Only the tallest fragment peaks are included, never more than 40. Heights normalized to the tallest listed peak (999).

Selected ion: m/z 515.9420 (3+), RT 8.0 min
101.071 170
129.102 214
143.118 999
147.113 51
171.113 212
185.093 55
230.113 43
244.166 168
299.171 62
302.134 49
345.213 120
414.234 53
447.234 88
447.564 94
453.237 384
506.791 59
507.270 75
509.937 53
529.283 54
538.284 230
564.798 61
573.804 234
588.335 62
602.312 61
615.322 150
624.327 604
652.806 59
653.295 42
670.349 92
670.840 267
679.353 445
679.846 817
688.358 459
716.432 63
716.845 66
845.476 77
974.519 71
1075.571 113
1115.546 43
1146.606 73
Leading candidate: GIQTATEEKKDTPK
Confidence: 99%
Chemical formula: C65H112N18O25 | Monoisotopic mass: 1544.8046 Da | Share of listed intensity explained: 80% | Protein: Acetyl-coenzyme A carboxylase carboxyl transferase subunit beta (accD, F0RB84) | Taxon: Cellulophaga lytica | Measured neutral mass: 1544.804 Da
Peak identities:
147.11  y1
244.17  y2
345.21  y3
588.34  y5
716.43  y6
845.48  y7
974.52  y8
1075.57  y9
538.28  y9^2+
1146.61  y10
573.80  y10^2+
624.33  y11^2+
688.36  y12^2+
171.11  b2
299.17  b3
129.10  y1-18
414.23  y7-18^2+
529.28  y9-18^2+
564.80  y10-18^2+
615.32  y11-18^2+
679.35  y12-18^2+
679.85  y12-17^2+
143.12  a2
509.94  p-18^3+
230.11  int. QT
302.13  int. ATE
101.07  Q immonium

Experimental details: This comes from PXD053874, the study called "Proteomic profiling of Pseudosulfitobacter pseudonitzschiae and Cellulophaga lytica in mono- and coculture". The study covers Cellulophaga lytica and Pseudosulfitobacter pseudonitzschiae. Conditions of this sample: material: cells from agar colonies; medium: RMAR agar (1.2% agar). The digesting enzyme was trypsin. How were the spectra acquired? On Orbitrap Exploris 480, using HCD.